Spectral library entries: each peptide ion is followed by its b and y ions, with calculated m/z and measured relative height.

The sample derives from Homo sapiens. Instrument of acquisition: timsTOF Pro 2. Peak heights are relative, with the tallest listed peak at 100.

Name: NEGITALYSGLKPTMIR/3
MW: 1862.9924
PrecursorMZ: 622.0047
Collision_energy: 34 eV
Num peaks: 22
244.093 22 b2
301.114 38 b3
458.276 38 y8²⁺
501.792 30 y9²⁺
515.246 32 b5
583.324 32 y10²⁺
586.283 31 b6
617.344 25 y5
639.866 24 y11²⁺
672.862 19 b13²⁺
675.384 27 y12²⁺
699.367 26 b7
725.908 100 y13²⁺
745.439 15 y6
782.450 44 y14²⁺
810.961 27 y15²⁺
858.523 26 y7
915.544 18 y8
1002.576 15 y9
1165.640 18 y10
1278.724 18 y11
1450.809 3 y13

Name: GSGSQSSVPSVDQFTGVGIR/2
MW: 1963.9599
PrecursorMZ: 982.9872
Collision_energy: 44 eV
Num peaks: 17
345.224 72 y3
444.293 36 y4
501.314 60 y5
504.205 60 b6
591.237 43 b7
602.362 29 y6
690.305 98 b8
749.430 30 y7
787.358 6 b9
874.390 24 b10
877.489 25 y8
973.458 24 b11
992.516 38 y9
1178.616 49 y11
1216.544 5 b13
1275.669 100 y12
1461.770 18 y14

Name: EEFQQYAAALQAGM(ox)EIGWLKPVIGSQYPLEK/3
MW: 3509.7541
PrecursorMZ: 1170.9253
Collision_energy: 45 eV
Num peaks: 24
259.092 58 b2
389.211 43 y6²⁺
406.161 31 b3
534.219 42 b4
662.278 50 b5
825.341 34 b6
829.469 9 y14²⁺
857.980 39 y15²⁺
864.446 46 y7
896.378 56 b7
967.416 45 b8
1034.552 66 y9
1038.453 65 b9
1052.561 30 y18²⁺
1151.537 17 b10
1180.620 48 y21²⁺
1189.578 27 b21²⁺
1230.673 23 y11
1237.162 29 y22²⁺
1272.680 100 y23²⁺
1308.199 45 y24²⁺
1343.717 66 y25²⁺
1350.632 58 b12
1425.249 42 y26²⁺

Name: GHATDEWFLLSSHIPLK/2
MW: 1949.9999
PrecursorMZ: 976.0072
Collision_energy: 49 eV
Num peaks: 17
357.250 54 y3
470.334 58 y4
482.199 100 b5
611.242 63 b6
694.425 44 y6
781.457 45 y7
797.321 52 b7
894.541 27 y8
944.390 26 b8
1007.625 20 y9
1154.693 41 y10
1170.558 31 b10
1340.772 30 y11
1344.622 28 b12
1469.815 32 y12
1481.681 39 b13
1685.890 34 y14

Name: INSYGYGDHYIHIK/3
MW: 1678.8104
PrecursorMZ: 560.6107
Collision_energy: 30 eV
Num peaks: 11
260.197 53 y2
573.291 72 y9²⁺
601.801 56 y10²⁺
673.403 55 y5
683.333 79 y11²⁺
726.849 52 y12²⁺
767.360 100 b13²⁺
783.870 6 y13²⁺
810.462 29 y6
982.510 40 y8
1145.574 36 y9

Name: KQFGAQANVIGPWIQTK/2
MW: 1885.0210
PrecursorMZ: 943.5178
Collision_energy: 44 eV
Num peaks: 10
489.303 91 y4
660.346 100 b6
731.383 93 b7
829.457 74 y7
845.426 55 b8
942.541 69 y8
944.495 73 b9
1041.609 52 y9
1057.579 55 b10
1114.600 53 b11

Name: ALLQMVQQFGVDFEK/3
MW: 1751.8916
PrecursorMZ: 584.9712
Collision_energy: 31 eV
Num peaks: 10
426.271 95 b4
538.251 47 y4
637.319 40 y5
656.380 70 b6
694.341 100 y6
784.439 48 b7
841.409 22 y7
841.435 66 y14²⁺
912.497 42 b8
969.468 24 y8

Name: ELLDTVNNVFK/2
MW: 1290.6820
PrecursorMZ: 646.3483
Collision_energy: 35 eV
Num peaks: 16
243.134 39 b2
294.181 20 y2
356.218 27 b3
393.250 29 y3
471.245 27 b4
507.293 31 y4
572.293 18 b5
621.336 74 y5
671.361 12 b6
720.404 55 y6
821.452 100 y7
899.447 28 b8
936.479 32 y8
998.515 12 b9
1049.563 46 y9
1162.647 30 y10

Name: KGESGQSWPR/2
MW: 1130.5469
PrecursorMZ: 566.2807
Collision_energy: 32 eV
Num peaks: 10
186.124 9 b2
315.166 62 b3
458.251 67 y3
545.283 69 y4
587.278 100 b6
673.342 61 y5
730.363 65 y6
817.395 87 y7
860.390 39 b8
1003.459 69 y9

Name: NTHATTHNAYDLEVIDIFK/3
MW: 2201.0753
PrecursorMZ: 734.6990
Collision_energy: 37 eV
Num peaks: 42
177.082 3 b3²⁺
216.098 41 b2
294.181 74 y2
353.157 73 b3
382.178 40 b7²⁺
407.265 39 y3
424.194 54 b4
432.247 32 y7²⁺
439.199 39 b8²⁺
474.718 100 b9²⁺
522.292 44 y4
525.242 21 b5
556.249 57 b10²⁺
613.763 31 b11²⁺
626.289 13 b6
627.834 41 y10²⁺
635.376 78 y5
670.305 64 b12²⁺
720.374 28 y12²⁺
734.445 52 y6
734.826 50 b13²⁺
763.348 27 b7
784.360 41 b14²⁺
788.904 28 y13²⁺
839.428 9 y14²⁺
840.902 9 b15²⁺
863.487 65 y7
877.391 12 b8
889.952 29 y15²⁺
898.416 46 b16²⁺
925.470 60 y16²⁺
948.428 31 b9
954.958 25 b17²⁺
976.571 53 y8
994.000 33 y17²⁺
1091.598 92 y9
1111.492 14 b10
1226.518 24 b11
1254.662 30 y10
1325.699 31 y11
1339.603 16 b12
1439.742 25 y12

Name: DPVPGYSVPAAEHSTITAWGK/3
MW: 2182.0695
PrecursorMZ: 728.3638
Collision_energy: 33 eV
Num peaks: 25
213.087 28 b2
312.155 52 b3
390.214 12 y3
409.208 11 b4
461.251 17 y4
500.764 21 y9²⁺
562.298 13 y5
629.293 11 b6
675.382 10 y6
684.849 37 y13²⁺
716.325 21 b7
734.383 23 y14²⁺
776.430 24 y7
777.899 29 y15²⁺
859.431 16 y16²⁺
863.462 19 y8
887.942 19 y17²⁺
936.468 100 y18²⁺
986.002 11 y19²⁺
1000.521 30 y9
1034.529 23 y20²⁺
1129.564 12 y10
1200.601 13 y11
1368.691 16 y13
1467.759 2 y14

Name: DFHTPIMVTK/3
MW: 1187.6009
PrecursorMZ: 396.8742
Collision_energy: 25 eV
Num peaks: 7
248.160 20 y2
347.229 91 y3
400.162 87 b3
478.269 100 y4
501.209 61 b4
688.406 49 y6
711.346 86 b6

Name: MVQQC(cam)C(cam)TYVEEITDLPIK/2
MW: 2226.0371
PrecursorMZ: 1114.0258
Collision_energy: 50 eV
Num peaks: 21
231.116 30 b2
357.250 100 y3
359.175 44 b3
470.334 56 y4
487.233 31 b4
585.361 31 y5
647.264 27 b5
686.408 43 y6
799.492 22 y7
807.295 24 b6
908.342 20 b7
928.535 27 y8
1057.578 58 y9
1071.406 19 b8
1156.646 13 y10
1170.474 14 b9
1299.517 14 b10
1319.709 32 y11
1420.757 9 y12
1580.788 20 y13
1642.691 22 b13